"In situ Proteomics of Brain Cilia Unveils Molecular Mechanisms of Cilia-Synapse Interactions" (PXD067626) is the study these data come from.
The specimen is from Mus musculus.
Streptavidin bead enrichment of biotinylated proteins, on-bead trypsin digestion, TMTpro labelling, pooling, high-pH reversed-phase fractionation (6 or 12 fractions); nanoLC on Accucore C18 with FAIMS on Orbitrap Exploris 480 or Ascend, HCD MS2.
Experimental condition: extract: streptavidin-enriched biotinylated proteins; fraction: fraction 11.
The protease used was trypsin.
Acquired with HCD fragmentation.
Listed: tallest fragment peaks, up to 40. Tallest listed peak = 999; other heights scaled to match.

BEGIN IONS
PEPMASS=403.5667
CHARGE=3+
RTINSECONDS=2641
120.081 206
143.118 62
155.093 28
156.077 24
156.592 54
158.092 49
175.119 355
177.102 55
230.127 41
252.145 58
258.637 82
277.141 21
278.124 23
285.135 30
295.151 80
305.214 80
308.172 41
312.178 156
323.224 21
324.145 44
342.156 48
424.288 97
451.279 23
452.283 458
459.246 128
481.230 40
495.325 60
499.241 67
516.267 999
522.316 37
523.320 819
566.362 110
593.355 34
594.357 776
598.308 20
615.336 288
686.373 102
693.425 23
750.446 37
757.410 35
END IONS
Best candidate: (tmtpro)-FAAVGFHR, probability 99%
Share of listed intensity explained: 92%
Bonds covered: 7 of 7
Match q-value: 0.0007
Order not fixed by the main ion series: none
Interpreted peaks: y1 175.119, y2 312.178, y2++ 156.592, y3 459.246, y3++ 230.127, y4 516.267, y4++ 258.637, y5 615.336, y5++ 308.172, y6 686.373, y7 757.410, b1 452.283, b2 523.320, b3 594.357, b4 693.425, b5 750.446, y1-NH3 158.092, y2-NH3 295.151, y4-NH3 499.241, y5-NH3 598.308, a1 424.288, a2 495.325, a3 566.362, int FH 285.135, int GFH 342.156, immonium F 120.081, intact tag 305.214